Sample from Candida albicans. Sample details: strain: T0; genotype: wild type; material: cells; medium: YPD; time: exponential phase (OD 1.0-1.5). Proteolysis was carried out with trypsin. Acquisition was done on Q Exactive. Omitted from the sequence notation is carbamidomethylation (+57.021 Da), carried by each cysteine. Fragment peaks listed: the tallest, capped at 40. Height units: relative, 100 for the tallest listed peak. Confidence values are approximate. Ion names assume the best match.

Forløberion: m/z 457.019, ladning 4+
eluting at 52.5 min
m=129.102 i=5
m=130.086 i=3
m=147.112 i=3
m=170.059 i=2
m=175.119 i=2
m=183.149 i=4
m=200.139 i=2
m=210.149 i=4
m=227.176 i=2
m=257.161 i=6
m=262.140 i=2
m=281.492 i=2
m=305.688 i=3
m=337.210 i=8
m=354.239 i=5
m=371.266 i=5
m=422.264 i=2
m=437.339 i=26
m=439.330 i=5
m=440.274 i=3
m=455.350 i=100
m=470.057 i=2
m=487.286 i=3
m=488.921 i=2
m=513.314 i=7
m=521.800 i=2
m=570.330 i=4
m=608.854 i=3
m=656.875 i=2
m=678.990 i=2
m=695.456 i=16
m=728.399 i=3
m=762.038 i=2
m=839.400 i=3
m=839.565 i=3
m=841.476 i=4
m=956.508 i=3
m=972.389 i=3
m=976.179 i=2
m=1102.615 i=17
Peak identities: 147.112 -> y1+ +K | 262.140 -> y2+ +D | 487.286 -> y8++ | 1102.615 -> y9+ +E | 656.875 -> y11++ +PI | 513.314 -> b4+ | 257.161 -> b4++ | 305.688 -> b5++ +P | 129.102 -> y1-H2O+ | 130.086 -> y1-NH3+
Call: LRKDPIEVLRETLDK (90%)
PTMs: none; Monoisotopic mass: 1824.0469 Da; Share of listed intensity explained: 18%; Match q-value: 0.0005; Measured neutral mass: 1824.047 Da; Order taken from the database: L1-D4, V8-L13